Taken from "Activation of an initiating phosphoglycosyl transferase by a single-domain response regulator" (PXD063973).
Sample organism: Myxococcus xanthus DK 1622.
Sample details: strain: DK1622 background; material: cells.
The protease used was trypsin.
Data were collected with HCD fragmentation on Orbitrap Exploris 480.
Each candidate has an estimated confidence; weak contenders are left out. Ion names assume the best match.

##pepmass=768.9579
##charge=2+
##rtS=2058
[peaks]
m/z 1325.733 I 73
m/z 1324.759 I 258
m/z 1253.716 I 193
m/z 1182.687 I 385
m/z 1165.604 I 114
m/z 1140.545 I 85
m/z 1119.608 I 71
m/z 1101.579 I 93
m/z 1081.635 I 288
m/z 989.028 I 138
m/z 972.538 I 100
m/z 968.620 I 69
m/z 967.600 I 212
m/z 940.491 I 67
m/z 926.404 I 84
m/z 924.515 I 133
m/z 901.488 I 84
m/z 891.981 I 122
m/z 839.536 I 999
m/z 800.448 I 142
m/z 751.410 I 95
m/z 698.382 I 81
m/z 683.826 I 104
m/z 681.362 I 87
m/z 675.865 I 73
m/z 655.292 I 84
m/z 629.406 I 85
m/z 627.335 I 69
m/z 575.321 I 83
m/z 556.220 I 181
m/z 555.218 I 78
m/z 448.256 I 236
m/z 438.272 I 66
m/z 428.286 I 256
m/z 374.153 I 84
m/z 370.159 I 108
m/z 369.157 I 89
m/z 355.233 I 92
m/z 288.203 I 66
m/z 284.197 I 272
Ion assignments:
288.20: y2 +LR
839.54: y7
967.60: y8 +Q
1081.64: y9 +N
1182.69: y10 +T
1253.72: y11 +A
1324.76: y12 +A
284.20: b3 +VLA
355.23: b4 +A
698.38: b7 +TNQ
438.27: b5-H2O
681.36: b7-NH3
1119.61: b11-NH3
Peptide matches: {"VLAATNQPLEVLLR": "99%"}
Error: -1.5 ppm
Backbone bonds with an ion: 7 of 13
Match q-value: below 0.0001
Taxon: Myxococcus xanthus
Measured neutral mass: 1535.901 Da
Residues whose order the peaks leave open: V1-L2, P8-L12, L13-R14